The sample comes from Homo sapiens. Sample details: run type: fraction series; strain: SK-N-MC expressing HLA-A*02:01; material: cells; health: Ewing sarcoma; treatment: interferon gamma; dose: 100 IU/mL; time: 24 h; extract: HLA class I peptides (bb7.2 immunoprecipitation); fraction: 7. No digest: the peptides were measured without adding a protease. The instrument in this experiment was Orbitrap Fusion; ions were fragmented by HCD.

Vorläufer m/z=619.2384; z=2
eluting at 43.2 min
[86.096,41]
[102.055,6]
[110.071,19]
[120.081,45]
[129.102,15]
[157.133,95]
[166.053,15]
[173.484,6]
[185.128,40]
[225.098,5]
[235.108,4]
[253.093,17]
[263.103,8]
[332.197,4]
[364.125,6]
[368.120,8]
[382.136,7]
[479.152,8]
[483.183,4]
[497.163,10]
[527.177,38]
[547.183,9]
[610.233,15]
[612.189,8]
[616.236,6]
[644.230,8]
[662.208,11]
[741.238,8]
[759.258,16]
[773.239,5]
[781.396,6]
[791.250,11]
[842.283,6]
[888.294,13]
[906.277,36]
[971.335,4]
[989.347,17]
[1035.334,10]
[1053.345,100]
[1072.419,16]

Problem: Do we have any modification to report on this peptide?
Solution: Yes, oxidation on M10.

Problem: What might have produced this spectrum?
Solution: AIFDEDHDEM[+15.9949], probability 99%

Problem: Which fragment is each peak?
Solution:
y8	1053.345
a2	157.133
immonium F	120.081
immonium L/I	86.096
b2	185.128
y8++	527.177
y7	906.277
immonium H	110.071
y8-CH4SO	989.347
int(DH)	253.093
b9	1072.419
precursor-H2O++	610.233
y1	166.053
y6	791.250
y5	662.208
int(DEDH)	497.163
y8-H2O	1035.334
y4	547.183
int(FD)	263.103
int(DHD)	368.120
int(EDH)	382.136
y7-CH4SO	842.283
int(EDH-H2O)	364.125
immonium E	102.055
y6-H2O	773.239
int(DH-CO)	225.098
b3	332.197
y4-CH4SO	483.183
int(FD-CO)	235.108

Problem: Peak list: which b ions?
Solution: b2, b3 and b9.

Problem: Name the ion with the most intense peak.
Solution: Ion: y8. m/z: 1053.345. Corresponds to the last 8 residues (FDEDHDEM), charge 1+.

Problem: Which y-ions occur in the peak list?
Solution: y1, y4, y5, y6, y7 and y8.

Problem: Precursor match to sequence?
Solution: Theoretical m/z 619.2375; mass error +1.4 ppm.